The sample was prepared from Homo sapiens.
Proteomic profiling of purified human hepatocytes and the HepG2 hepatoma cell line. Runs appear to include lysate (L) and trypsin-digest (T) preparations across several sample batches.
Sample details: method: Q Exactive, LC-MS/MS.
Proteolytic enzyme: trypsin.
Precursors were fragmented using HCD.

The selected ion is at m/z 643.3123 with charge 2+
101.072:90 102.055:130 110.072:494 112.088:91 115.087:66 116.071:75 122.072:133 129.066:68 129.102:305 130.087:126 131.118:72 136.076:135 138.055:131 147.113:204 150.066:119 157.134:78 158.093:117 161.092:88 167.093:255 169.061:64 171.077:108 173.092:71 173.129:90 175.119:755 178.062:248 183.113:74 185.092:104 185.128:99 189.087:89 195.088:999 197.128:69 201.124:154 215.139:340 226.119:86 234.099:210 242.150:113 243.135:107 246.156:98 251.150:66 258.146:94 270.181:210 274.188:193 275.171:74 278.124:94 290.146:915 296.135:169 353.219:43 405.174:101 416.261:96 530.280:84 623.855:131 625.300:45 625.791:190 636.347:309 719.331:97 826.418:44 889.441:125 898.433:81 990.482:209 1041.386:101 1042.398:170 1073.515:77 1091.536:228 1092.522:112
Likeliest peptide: GHTTGLSLNN(deam)DR [very high]
PTMs: deamidation on N10; Elemental formula: C51H84N18O21; Theoretical neutral mass: 1284.6058 Da; Precursor error: +3.3 ppm; Matched intensity: 48%; Taxon: Homo sapiens; Order not shown by the fragments: G1-H2, G5-L6, S7-N9
Peaks accounted for: 110.072 is immonium H, 112.088 is immonium R-NH3, 158.093 is y1-NH3, 167.093 is a2, 173.129 is int LS-CO, 175.119 is y1, 183.113 is int LS-H2O, 195.088 is b2, 201.124 is int LS, 258.146 is int GLS, 278.124 is b3-H2O, 290.146 is y2, 296.135 is b3, 405.174 is y3, 719.331 is y6, 889.441 is y8, 990.482 is y9, 1073.515 is y10-H2O, 1091.536 is y10